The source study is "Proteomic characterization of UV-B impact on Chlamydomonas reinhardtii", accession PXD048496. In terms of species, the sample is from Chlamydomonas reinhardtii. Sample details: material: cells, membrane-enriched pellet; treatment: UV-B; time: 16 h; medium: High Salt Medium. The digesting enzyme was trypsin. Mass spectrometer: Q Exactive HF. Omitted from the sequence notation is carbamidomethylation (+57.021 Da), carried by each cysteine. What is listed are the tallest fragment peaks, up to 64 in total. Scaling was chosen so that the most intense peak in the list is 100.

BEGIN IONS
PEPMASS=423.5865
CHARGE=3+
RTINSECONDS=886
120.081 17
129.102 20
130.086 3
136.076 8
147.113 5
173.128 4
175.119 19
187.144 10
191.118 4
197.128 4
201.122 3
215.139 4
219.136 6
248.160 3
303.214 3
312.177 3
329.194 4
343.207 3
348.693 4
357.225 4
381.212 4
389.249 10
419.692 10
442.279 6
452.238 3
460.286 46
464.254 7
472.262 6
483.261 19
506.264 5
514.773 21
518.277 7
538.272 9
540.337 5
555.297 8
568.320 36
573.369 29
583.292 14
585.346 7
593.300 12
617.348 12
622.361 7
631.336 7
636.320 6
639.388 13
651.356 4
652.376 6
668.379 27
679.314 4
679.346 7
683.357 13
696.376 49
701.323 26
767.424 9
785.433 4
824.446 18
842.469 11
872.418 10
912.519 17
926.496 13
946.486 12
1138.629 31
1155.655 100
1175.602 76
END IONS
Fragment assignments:
175.119,y1 +R
389.249,y3 +TL
460.286,y4 +A
573.369,y5 +L
912.519,y8 +PNQ
1155.655,y10 +SR
201.122,b2 +IS
357.225,b3 +R
568.320,b5 +PN
696.376,b6 +Q
348.693,b6^2+
442.279,y4-H2O
1138.629,y10-NH3
679.346,b6-NH3
173.128,a2
668.379,a6
187.144,internal TL-CO
197.128,internal TL-H2O
215.139,internal TL
Best match: ISRPNQLATLR (99%)
Modified residues: none; Elemental formula: C54H97N19O16; Mass error: +1.3 ppm; Explained intensity: 47%; Protein: Uncharacterized protein (CHLRE_10g419050v5, A0A2K3D909); Precursor neutral mass: 1267.738 Da; Order not fixed by the main ion series: P4-N5, T9-L10